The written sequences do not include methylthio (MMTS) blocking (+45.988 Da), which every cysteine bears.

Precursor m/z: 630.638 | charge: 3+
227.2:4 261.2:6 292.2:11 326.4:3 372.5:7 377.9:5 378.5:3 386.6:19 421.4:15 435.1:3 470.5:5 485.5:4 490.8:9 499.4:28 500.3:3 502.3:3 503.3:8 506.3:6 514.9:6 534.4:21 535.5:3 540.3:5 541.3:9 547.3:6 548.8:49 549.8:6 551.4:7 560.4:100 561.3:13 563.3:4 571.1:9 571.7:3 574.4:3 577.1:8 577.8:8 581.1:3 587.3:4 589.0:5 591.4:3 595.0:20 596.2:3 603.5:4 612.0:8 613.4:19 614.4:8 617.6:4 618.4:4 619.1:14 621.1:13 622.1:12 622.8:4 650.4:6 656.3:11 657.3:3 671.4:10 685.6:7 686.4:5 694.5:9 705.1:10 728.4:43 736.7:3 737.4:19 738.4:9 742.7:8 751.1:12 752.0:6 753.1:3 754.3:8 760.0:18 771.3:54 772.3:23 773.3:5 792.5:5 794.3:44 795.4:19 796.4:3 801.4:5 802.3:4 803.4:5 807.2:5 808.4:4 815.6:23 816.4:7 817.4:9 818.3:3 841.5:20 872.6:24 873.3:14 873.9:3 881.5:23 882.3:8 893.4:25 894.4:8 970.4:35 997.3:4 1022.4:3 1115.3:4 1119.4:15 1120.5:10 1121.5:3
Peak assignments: 261.2: y2, 499.4: b8++, 503.3: y4, 548.8: b9++, 560.4: y10++, 621.1: b11++, 650.4: y5, 656.3: b5, 657.3: b5 iso1, 694.5: b12++, 737.4: y6, 738.4: y6 iso1, 751.1: b13++ or y13-H2O++, 754.3: b6-NH3, 760.0: y13++, 771.3: b6, 772.3: b6 iso1, 794.3: y7, 795.4: y7 iso1, 815.6: b14++, 817.4: y14++, 881.5: y15++, 893.4: y8, 894.4: y8 iso1, 997.3: b8, 1022.4: y9, 1119.4: y10, 1120.5: y10 iso1
Likeliest peptide: KQDFHDPEVGSFIENK
Assignment confidence: confident
Could also be: none close
PTMs: none
Theoretical neutral mass: 1888.8955 Da
Share of listed intensity explained: 49%
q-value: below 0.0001
Protein match: Ferritin (Fer1, K9UVP3)
Position in protein: 164-179
Taxon: Bemisia tabaci
Residues whose order the peaks leave open: F4-H5, I13-E14, N15-K16

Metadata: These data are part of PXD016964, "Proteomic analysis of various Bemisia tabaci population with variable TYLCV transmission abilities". The specimen is from Bemisia tabaci. Conditions of this sample: material: whole adult insects; medium: cotton seedlings. Proteins were cut into peptides with trypsin. Acquisition instrument: LTQ Orbitrap Velos. Fragment tolerance: 0.5 m/z.